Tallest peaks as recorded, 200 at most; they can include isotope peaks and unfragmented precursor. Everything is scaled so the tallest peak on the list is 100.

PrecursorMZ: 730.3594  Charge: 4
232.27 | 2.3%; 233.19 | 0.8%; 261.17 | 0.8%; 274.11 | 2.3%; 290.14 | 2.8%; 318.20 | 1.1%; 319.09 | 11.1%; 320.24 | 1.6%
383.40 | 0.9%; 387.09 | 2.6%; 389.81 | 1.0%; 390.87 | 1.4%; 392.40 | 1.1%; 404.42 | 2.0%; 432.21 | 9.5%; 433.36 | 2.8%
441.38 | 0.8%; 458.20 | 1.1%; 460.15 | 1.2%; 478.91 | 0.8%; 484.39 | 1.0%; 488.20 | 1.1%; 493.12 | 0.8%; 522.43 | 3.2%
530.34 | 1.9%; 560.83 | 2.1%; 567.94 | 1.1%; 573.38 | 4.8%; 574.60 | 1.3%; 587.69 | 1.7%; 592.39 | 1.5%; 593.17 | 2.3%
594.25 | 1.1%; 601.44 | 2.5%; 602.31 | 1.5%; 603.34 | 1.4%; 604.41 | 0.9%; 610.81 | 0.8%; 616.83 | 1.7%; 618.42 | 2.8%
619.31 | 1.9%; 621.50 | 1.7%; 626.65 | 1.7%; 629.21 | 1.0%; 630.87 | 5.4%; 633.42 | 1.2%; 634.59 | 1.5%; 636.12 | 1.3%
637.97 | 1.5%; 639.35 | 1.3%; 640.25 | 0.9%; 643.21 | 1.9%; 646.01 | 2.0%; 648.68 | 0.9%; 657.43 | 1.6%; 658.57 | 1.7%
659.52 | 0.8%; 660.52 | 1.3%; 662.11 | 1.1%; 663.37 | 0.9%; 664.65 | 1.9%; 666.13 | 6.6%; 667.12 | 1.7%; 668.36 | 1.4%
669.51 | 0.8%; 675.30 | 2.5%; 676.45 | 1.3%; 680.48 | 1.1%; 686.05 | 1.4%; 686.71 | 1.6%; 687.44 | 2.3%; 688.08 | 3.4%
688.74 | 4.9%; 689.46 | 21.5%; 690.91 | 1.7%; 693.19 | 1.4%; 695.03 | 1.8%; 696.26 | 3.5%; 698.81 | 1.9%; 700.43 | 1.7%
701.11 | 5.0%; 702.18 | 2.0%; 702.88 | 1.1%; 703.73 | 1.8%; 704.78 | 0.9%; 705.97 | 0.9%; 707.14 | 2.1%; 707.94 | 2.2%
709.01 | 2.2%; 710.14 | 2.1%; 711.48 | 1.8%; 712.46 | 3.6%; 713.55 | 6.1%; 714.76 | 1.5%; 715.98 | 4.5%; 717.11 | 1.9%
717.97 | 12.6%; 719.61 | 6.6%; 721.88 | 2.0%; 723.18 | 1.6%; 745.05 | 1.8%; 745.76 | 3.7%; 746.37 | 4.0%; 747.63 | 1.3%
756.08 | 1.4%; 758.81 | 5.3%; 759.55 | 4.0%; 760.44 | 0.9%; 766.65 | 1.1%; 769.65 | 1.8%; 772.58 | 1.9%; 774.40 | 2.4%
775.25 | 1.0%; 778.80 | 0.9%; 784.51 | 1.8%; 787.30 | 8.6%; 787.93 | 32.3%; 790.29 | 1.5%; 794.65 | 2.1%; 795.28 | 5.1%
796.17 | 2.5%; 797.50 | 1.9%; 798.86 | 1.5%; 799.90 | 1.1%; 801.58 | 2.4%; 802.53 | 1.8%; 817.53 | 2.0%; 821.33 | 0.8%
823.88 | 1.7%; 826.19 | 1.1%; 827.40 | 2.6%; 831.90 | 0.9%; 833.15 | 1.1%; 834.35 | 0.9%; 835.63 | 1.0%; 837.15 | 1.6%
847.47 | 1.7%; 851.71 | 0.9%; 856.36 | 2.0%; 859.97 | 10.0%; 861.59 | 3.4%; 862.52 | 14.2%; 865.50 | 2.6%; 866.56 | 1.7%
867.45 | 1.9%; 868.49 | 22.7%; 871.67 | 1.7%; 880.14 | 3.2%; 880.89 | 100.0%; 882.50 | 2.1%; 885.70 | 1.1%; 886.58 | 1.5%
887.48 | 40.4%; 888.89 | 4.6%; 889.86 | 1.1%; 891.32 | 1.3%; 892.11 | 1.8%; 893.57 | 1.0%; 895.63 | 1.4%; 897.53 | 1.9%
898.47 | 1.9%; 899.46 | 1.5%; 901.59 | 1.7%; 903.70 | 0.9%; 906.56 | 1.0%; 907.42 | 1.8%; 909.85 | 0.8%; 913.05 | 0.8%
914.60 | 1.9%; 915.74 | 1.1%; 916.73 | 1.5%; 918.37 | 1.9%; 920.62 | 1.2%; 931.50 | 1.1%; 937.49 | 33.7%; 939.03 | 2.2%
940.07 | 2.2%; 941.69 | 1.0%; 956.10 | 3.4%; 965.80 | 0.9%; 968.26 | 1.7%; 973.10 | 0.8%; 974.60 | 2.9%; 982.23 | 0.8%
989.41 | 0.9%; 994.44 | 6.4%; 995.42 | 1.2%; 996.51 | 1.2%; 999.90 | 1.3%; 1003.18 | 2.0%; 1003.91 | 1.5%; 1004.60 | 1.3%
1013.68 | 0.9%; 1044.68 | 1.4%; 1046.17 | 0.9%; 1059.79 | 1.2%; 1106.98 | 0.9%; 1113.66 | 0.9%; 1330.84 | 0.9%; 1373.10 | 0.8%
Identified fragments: 887.48 y15++, 1003.18 y17++ +ET, 801.58 b7, 290.14 a2
Putative IDs:
1. [Carbamidomethyl]-IFPGDTILETGEVIPPMRDFPDQHH (20%)
2. IFPGD[Carbamidomethyl]TILETGEVIPPMRDFPDQHH (10%)
Observed mass: 2917.408 Da

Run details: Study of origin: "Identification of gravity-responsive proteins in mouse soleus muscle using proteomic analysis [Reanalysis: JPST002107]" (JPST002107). The origin of the sample is Mus musculus. Protein digestion was performed with trypsin. The instrument used was LTQ Orbitrap Elite. Fragment m/z values are accurate only to about 0.5.